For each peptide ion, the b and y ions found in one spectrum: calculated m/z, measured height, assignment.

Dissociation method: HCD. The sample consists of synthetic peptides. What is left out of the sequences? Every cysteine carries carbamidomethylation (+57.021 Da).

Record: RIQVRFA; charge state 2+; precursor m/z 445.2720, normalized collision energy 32
237.1234|39 <y(2)>
270.1924|14 <b(2)>
327.2139|100 <b(5) 2+>
393.2245|11 <y(3)>
398.2510|53 <b(3)>
400.7481|5 <b(6) 2+>
492.2929|15 <y(4)>
497.3195|45 <b(4)>
620.3515|70 <y(5)>
733.4355|53 <y(6)>

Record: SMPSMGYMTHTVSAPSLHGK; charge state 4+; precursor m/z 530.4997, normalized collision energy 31
147.1128|20 <y(1)>
204.1343|28 <y(2)>
219.0798|51 <b(2)>
316.1326|7 <b(3)>
319.6847|88 <y(6) 2+>
341.1932|65 <y(3)>
454.2773|18 <y(4)>
510.2574|5 <y(14) 3+>
541.3093|47 <y(5)>
567.3067|15 <y(11) 2+>
617.8306|15 <y(12) 2+>
634.3063|32 <y(18) 3+>
638.3621|100 <y(6)>
683.3508|20 <y(13) 2+>
709.3992|29 <y(7)>
764.8824|13 <y(14) 2+>
793.3932|97 <y(15) 2+>
796.4312|71 <y(8)>
858.9135|49 <y(16) 2+>
895.4996|39 <y(9)>
902.4294|64 <y(17) 2+>
996.5472|39 <y(10)>
1133.6062|6 <y(11)>
1234.6538|6 <y(12)>

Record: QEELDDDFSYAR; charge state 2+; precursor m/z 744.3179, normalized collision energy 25
175.1190|8 <y(1)>
246.1561|17 <y(2)>
258.1085|25 <b(2)>
387.1510|18 <b(3)>
409.2194|17 <y(3)>
496.2514|33 <y(4)>
500.2351|4 <b(4)>
551.2460|7 <y(9) 2+>
615.2620|2 <b(5)>
615.7673|3 <y(10) 2+>
643.3198|30 <y(5)>
730.2890|1 <b(6)>
758.3468|29 <y(6)>
845.3159|2 <b(7)>
873.3737|52 <y(7)>
988.4007|100 <y(8)>
1101.4847|34 <y(9)>
1230.5273|39 <y(10)>
1359.5699|4 <y(11)>